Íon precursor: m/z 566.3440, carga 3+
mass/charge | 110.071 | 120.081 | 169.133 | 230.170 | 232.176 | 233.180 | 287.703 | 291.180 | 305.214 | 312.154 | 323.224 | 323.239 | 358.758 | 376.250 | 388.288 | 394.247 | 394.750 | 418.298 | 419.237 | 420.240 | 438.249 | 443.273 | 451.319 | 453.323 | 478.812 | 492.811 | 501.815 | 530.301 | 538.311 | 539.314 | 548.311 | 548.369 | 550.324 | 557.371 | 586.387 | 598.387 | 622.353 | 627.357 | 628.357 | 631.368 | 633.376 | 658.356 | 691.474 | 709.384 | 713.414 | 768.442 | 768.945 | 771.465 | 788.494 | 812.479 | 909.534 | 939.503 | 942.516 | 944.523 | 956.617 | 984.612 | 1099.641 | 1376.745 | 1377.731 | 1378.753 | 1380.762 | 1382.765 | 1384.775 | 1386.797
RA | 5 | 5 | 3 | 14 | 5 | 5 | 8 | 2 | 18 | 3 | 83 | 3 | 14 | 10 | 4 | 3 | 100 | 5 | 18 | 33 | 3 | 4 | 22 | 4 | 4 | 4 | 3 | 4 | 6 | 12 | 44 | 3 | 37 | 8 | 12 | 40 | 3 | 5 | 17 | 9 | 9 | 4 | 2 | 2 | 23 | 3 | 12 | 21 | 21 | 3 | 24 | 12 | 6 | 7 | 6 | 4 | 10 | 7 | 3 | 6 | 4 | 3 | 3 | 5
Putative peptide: [+304.2071]-LRVDPVN[+0.9840]FK[+304.2071], almost certain, 99%
Chemical formula: C66[13C]14H131N15[15N]4O20 | Intensity explained: 47% | Bond coverage: 7 of 8 | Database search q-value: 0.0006 | Measured neutral mass: 1696.010 Da | Order not shown by the fragments: V3-D4
Fragment assignments: 451.319 is y1; 598.387 is y2; 713.414 is y3; 812.479 is y4; 909.534 is y5; 418.298 is b1; 287.703 is b2^2+; 788.494 is b4; 394.750 is b4^2+; 443.273 is b5^2+; 984.612 is b6; 492.811 is b6^2+; 1099.641 is b7; 550.324 is b7^2+; 631.368 is y8-H2O^2+; 557.371 is b2-NH3; 771.465 is b4-NH3; 956.617 is a6; 312.154 is internal-VDP; 120.081 is immonium F; 305.214 is intact tag

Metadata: Taxonomy: Homo sapiens. The protease used was trypsin. Note that the data were acquired on Orbitrap Exploris 480 with HCD fragmentation.